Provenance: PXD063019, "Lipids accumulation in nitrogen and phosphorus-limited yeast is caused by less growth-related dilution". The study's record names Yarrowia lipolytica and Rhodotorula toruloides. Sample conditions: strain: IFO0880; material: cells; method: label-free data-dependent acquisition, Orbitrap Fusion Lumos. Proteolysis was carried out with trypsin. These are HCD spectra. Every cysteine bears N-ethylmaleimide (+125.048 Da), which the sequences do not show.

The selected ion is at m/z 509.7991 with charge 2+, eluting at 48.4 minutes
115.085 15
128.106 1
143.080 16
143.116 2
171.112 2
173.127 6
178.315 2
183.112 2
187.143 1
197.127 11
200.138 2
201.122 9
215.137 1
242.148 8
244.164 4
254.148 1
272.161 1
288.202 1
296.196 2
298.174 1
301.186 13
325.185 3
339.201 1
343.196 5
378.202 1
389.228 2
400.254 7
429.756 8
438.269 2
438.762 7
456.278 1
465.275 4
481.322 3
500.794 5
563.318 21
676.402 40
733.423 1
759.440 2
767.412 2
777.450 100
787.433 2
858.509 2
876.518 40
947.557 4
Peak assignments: 244.16 = y(2) +PK; 301.19 = y(3) +G; 400.25 = y(4) +V; 563.32 = y(5) +Y; 676.40 = y(6) +L; 777.45 = y(7) +T; 389.23 = y(7)++; 876.52 = y(8) +V; 438.76 = y(8)++; 947.56 = y(9) +A; 143.08 = b(2) +AA; 242.15 = b(3) +V; 343.20 = b(4) +T; 456.28 = b(5) +L; 759.44 = y(7)-H2O; 858.51 = y(8)-H2O; 429.76 = y(8)-H2O++; 465.28 = y(9)-H2O++; 325.19 = b(4)-H2O; 438.27 = b(5)-H2O; 115.09 = a(2); 500.79 = p-H2O++; 143.12 = AV-CO internal; 171.11 = AV internal; 173.13 = VT-CO internal; 183.11 = VT-H2O internal; 187.14 = TL-CO internal; 197.13 = TL-H2O internal; 201.12 = VT internal; 215.14 = TL internal; 254.15 = VGP internal; 272.16 = AVT internal; 378.20 = TLY internal
Candidate sequences:
- AAVTLYVGPK | confident, 99%
Theoretical neutral mass: 1017.5859 Da | Mass error: -2.2 ppm | Bond coverage: 8 of 9 | Observed mass: 1017.584 Da